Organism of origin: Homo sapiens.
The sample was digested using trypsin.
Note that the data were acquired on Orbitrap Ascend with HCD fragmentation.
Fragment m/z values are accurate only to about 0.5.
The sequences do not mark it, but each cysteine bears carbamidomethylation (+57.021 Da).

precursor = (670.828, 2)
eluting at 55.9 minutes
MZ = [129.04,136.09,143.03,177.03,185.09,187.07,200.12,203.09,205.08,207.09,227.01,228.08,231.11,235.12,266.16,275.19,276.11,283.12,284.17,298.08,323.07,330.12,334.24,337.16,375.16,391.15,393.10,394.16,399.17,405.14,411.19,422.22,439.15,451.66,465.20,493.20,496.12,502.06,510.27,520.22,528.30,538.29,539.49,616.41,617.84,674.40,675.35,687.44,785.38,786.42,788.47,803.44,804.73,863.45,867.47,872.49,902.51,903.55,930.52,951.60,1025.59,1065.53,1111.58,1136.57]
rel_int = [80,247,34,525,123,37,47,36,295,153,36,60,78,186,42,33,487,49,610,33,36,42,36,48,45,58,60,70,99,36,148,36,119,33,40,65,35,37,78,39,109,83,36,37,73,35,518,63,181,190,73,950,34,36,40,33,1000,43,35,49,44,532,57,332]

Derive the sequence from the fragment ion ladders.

The precursor m/z of 670.828 at charge 2+ translates to a neutral mass of 1339.641 Da.

y-ion ladder, read starting at the C-terminus, from H2O plus a proton (19.018):
y? 185.09: +166.07 = a stretch that the mass alone does not identify
y? 284.17: +99.08 = V
y? 399.17: +115.00 = D
y? 528.30: +129.13 = E
y? 675.35: +147.05 = F
y? 803.44: +128.09 = K/Q
y? 902.51: +99.07 = V
y? 1065.53: +163.02 = Y
y? 1136.57: +71.04 = A
Between the last y ion and the whole peptide (MH+): 204.08 = a gap that could be F + G, or G + M(+15.99)

b ladder (N-terminus first), start = proton (1.007):
b2 205.08: +204.07 = a gap that could be F + G, or G + M(+15.99)
b3 276.11: +71.03 = A
b4 439.15: +163.04 = Y
b5 538.29: +99.14 = V

These singly charged ions give only part of the sequence: (204.07 Da)AYV(K/Q)FEDV(166.07 Da).

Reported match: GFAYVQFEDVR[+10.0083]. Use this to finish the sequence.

GF accounts for the 204.07 gap (calc. 204.090).
R[+10.0083] accounts for the 166.07 gap (calc. 166.109).
Whole peptide: calculated 1339.644 Da, measured 1339.641.

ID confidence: 99%
Ion assignments: imm. Y 136.09, a2 177.03, y1 185.09, b2-H2O 187.07, b2 205.08, y2-H2O 266.16, b3 276.11, y2 284.17, y3 399.17, a4 411.19, b4 439.15, b5-H2O 520.22, y4 528.30, b5 538.29, y5 675.35, y6-H2O or a7 785.38, y6-NH3 786.42, y6 803.44, y7 902.51, y7 M+1 903.55, y8 1065.53, y9 1136.57